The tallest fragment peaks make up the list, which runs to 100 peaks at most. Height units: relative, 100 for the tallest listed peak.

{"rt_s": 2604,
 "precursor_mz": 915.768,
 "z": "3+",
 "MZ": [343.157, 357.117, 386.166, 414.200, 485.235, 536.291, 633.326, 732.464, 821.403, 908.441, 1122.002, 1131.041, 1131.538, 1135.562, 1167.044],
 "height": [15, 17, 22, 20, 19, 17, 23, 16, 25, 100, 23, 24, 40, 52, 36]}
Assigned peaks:
633.326  y6
821.403  y8 +ST
908.441  y9 +S
1135.562  y12 +GGI
1131.041  y23 2+
343.157  b3 +VNE
414.200  b4 +A
485.235  b5 +A
386.166  int(NEAA)
1131.538  y23 2+ isotope
Peptide: VNEAAPEKPQDDSGTAGGISSTSASVNR, probability 90%
Modified residues: none
Chemical formula: C110H181N35O47
Monoisotopic mass: 2744.2849 Da
Backbone bonds with an ion: 7 of 27
Order not fixed by the main ion series: V1-E3, P6-A16, G17-I19, S21-T22, S23-R28

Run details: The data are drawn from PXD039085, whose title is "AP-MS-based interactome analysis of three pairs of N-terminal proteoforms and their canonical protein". The sample analysed here came from Homo sapiens. Experimental condition: strain: HEK293T; material: cells (anti-FLAG pull-down from lysate); treatment: bait PAIP1-FLAG canonical (full-length). The digesting enzyme was trypsin. Instrument used: Q Exactive HF. Fragmentation used: HCD.